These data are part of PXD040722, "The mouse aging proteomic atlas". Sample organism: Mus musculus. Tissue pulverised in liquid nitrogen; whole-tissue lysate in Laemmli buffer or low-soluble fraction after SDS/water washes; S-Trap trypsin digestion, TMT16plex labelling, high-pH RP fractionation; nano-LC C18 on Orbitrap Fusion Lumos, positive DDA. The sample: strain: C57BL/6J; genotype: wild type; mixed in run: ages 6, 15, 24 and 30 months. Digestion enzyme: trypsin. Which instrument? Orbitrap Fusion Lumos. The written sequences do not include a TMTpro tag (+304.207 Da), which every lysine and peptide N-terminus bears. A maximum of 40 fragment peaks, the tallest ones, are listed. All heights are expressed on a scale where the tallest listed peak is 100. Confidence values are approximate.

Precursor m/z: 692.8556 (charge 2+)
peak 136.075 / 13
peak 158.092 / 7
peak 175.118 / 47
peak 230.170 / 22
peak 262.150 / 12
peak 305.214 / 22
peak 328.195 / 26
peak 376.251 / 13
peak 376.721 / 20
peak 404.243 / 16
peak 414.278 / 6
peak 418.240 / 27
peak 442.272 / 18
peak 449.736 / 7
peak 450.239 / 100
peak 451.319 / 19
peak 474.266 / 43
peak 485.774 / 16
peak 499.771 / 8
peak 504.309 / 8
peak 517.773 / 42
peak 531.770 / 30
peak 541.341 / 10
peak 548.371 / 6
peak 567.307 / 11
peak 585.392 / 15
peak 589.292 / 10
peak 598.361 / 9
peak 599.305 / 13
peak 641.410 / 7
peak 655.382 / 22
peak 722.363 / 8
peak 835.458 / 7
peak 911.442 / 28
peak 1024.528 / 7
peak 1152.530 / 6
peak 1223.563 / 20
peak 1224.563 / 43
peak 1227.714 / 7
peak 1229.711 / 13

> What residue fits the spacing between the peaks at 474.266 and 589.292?
The gap equals 115.026 and corresponds to aspartate (D), which has a residue mass of 115.027.

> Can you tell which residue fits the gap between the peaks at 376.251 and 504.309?
Delta = 128.058; match: glutamine (Q) (residue mass 128.059).

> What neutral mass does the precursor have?
Subtract 1.00728 from the m/z and multiply the result by 2: 1383.697 Da.

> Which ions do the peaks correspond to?
175.118 y(1) +R, 474.266 y(4) +IAN[Deamidated], 589.292 y(5) +D, 376.251 b(1) +A, 504.309 b(2) +Q, 911.442 b(5) +YED, 1024.528 b(6) +I, 158.092 y(1)-NH3, 136.075 imm(Y), 305.214 whole tag

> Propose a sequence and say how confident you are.
AQYEDIAN[Deamidated]R
Probability: 0.99